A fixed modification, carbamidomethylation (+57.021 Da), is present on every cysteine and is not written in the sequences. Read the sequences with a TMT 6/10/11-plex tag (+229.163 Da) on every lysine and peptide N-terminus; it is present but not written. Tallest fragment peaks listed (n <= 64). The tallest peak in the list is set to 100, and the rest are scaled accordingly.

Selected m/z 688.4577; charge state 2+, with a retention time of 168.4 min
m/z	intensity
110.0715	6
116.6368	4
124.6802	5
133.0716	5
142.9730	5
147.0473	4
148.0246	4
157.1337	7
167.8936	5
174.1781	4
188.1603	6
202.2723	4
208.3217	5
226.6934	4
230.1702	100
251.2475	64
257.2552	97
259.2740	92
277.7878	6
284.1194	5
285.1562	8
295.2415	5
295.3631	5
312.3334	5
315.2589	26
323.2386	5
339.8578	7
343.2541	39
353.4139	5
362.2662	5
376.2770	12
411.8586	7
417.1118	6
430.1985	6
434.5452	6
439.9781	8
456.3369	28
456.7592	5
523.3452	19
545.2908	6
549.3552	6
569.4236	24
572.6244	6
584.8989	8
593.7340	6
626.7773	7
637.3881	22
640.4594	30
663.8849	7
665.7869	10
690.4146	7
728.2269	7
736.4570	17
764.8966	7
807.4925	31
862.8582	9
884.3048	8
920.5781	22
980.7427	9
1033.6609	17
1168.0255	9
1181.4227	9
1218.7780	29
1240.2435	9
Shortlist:
  ILIAVNFK	99%
Mods: only the fixed ones
Theoretical neutral mass: 1374.9005 Da
Precursor mass error: +0.3 ppm
Intensity explained: 41%
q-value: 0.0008
From protein: Membrane-associated progesterone receptor component (MGAL_10B000244, A0A8B6CVA6)
Organism: Mytilus galloprovincialis
Observed mass: 1374.901 Da
Stretches of unproven order: none
What each peak is: 230.17 cleaved tag | 285.16 int(AVN) | 315.26 a1 | 343.25 b1 | 376.28 y1 | 456.34 b2 | 523.35 y2 | 569.42 b3 | 637.39 y3 | 640.46 b4 | 736.46 y4 | 807.49 y5 | 920.58 y6 | 1033.66 y7

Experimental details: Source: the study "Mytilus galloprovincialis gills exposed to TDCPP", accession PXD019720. Sample from Mytilus galloprovincialis. Conditions of this sample: run type: fraction series; material: gills; mixed conditions: control, solvent control (acetone) and TDCPP 10 µg/L at 7 and 28 days; extract: high pH reversed-phase peptide fraction; fraction: fraction 8. Proteins were cut into peptides with trypsin. Spectra were acquired on LTQ Orbitrap Elite.